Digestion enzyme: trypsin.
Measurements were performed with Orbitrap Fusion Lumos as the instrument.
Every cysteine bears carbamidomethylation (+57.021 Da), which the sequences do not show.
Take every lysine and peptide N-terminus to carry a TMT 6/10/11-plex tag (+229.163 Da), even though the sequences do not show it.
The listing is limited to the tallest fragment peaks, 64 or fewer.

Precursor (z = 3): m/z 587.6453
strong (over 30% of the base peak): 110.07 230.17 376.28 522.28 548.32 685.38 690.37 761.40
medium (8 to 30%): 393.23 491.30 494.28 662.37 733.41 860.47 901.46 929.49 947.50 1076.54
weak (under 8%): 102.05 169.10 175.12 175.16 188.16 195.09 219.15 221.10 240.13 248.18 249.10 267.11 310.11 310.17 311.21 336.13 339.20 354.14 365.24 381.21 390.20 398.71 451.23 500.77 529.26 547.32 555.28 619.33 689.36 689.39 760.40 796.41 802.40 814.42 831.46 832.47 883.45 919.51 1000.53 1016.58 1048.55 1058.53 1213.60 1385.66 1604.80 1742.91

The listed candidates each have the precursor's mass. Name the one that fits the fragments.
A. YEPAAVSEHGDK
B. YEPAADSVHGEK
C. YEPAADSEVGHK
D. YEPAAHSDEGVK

The answer is A, YEPAAVSEHGDK. A count of matched b and y ions gives 19 for A, 9 for B, 9 for C and 9 for D.

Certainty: secure, 99%
Fragment assignments: 376.28 -> y1 | 491.30 -> y2 | 548.32 -> y3 | 685.38 -> y4 | 814.42 -> y5 | 901.46 -> y6 | 451.23 -> y6^2+ | 1000.53 -> y7 | 500.77 -> y7^2+ | 393.23 -> b1 | 522.28 -> b2 | 619.33 -> b3 | 690.37 -> b4 | 761.40 -> b5 | 860.47 -> b6 | 947.50 -> b7 | 1076.54 -> b8 | 1213.60 -> b9 | 1385.66 -> b11 | 796.41 -> y5-H2O | 398.71 -> y5-H2O^2+ | 883.45 -> y6-H2O | 929.49 -> b7-H2O | 1058.53 -> b8-H2O | 365.24 -> a1 | 494.28 -> a2 | 662.37 -> a4 | 733.41 -> a5 | 832.47 -> a6 | 919.51 -> a7 | 1048.55 -> a8 | 169.10 -> internal-PA | 195.09 -> internal-HG | 240.13 -> internal-PAA | 249.10 -> internal-EH-H2O | 267.11 -> internal-EH | 310.11 -> internal-HGD | 336.13 -> internal-SEH-H2O | 339.20 -> internal-PAAV | 354.14 -> internal-SEH | 555.28 -> internal-PAAVSE | 102.05 -> imm. E | 110.07 -> imm. H | 230.17 -> whole tag